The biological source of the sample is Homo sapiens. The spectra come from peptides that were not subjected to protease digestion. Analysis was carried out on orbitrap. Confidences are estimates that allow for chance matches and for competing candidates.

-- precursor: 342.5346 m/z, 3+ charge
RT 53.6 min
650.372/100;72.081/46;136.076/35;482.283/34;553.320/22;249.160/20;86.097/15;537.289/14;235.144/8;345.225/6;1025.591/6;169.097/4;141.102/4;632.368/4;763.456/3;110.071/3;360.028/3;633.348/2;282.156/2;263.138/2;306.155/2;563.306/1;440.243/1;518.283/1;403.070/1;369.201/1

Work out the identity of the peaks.
345.225 (y3+); 482.283 (y4+); 553.320 (y5+); 650.372 (y6+); 763.456 (y7+); 263.138 (b2+); 633.348 (y6-NH3+); 235.144 (a2+); 1025.591 (prec+); 141.102 (int PA-CO); 169.097 (int PA); 306.155 (int PAH); 72.081 (imm. V); 86.097 (imm. L/I); 110.071 (imm. H); 136.076 (imm. Y)

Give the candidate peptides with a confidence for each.
* VYIPAHGRL 0.99

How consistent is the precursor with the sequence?
The m/z calculates to 342.5345, so the error is +0.2 ppm.

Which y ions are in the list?
y3, y4, y5, y6 and y7.

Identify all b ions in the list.
b2.